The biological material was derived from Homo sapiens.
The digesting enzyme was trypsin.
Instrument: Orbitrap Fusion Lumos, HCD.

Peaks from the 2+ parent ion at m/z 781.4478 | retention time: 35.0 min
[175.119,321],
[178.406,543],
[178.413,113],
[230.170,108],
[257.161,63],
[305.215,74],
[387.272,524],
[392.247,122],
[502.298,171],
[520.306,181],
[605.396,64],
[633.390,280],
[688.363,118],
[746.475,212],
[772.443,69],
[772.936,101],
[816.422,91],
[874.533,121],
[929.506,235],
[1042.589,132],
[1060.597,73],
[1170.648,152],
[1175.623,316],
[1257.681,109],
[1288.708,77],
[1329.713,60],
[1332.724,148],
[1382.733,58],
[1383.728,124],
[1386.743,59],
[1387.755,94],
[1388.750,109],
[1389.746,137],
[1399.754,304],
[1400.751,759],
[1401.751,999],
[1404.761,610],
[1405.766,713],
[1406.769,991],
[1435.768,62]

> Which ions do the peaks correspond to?
175.119 -> y1 | 387.272 -> y3 | 502.298 -> y4 | 688.363 -> y6 | 816.422 -> y7 | 929.506 -> y8 | 1042.589 -> y9 | 1170.648 -> y10 | 392.247 -> b1 | 520.306 -> b2 | 633.390 -> b3 | 746.475 -> b4 | 874.533 -> b5 | 1060.597 -> b7 | 1175.623 -> b8 | 1288.708 -> b9 | 257.161 -> y2-NH3 | 605.396 -> a3 | 772.443 -> prec-H2O^2 | 772.936 -> prec-NH3^2 | 305.215 -> whole tag

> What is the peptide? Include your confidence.
(tmtpro)-SQILQGEDIVR
Conf.: almost certain

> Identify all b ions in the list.
b1, b2, b3, b4, b5, b7, b8 and b9.

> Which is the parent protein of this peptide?
Apoptosis inhibitor 5 (API5, Q9BZZ5), residues 138 to 148.